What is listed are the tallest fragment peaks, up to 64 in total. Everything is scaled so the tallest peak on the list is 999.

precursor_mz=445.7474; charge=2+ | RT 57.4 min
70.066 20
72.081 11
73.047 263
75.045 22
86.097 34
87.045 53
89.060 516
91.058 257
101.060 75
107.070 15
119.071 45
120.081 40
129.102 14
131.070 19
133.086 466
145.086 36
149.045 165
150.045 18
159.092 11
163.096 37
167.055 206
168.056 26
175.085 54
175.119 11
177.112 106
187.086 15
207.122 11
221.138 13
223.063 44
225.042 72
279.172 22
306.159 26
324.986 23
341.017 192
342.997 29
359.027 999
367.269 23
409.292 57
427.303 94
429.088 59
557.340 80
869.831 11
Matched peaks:
- y5, 557.340
- Imm-F, 120.081
- Imm-L/I, 86.097
- a2, 306.159
- y5++, 279.172
- Imm-P, 70.066
- y1, 175.119
- Imm-W, 159.092
Putative peptide: FWPTIAR - 80%
Measured neutral mass: 889.480 Da

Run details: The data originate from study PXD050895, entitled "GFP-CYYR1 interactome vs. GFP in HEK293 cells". Species: Homo sapiens. Experimental condition: strain: HEK293; material: cell lysate; extract: GFP-Trap affinity pull-down. Protein cleavage by trypsin. Fragmentation was carried out by HCD, with Q Exactive HF-X as the instrument.